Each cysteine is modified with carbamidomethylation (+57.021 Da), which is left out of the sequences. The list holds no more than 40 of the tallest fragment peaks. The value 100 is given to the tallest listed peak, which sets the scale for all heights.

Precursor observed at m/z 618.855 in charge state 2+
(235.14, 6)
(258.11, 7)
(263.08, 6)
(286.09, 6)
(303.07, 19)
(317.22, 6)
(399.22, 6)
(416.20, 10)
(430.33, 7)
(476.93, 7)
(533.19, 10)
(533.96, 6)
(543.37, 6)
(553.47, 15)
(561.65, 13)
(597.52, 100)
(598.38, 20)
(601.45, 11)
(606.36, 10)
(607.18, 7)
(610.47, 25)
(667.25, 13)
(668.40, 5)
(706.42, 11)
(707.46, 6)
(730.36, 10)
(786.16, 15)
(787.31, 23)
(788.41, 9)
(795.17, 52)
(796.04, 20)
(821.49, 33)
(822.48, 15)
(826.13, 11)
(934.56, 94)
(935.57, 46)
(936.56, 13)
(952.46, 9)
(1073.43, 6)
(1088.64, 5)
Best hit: MK(+43.01)LDYILGLK [medium, 75%] or (+43.01)-MKLDYILGLK [very low, 15%]
Too few site-determining ions to place the modification firmly.
Peak labels for the first candidate: 286.09 [b2-NH3+], 303.07 [b2+], 317.22 [y3+], 399.22 [b3-NH3+], 416.20 [b3+], 430.33 [y4+], 543.37 [y5+], 553.47 [y9++], 706.42 [y6+], 707.46 [y6+ isotope], 821.49 [y7+], 822.48 [y7+ isotope], 934.56 [y8+], 935.57 [y8+ isotope], 1073.43 [b9-NH3+], 1088.64 [y9-NH3+]

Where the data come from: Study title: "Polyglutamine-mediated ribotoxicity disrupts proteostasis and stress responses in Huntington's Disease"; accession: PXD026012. The study covers Homo sapiens and Mus musculus. Sample details: method: CID, ion trap MS/MS peak list (MaxQuant). The peptides result from digestion with trypsin. Fragment masses are of low resolution, good to about 0.5 m/z.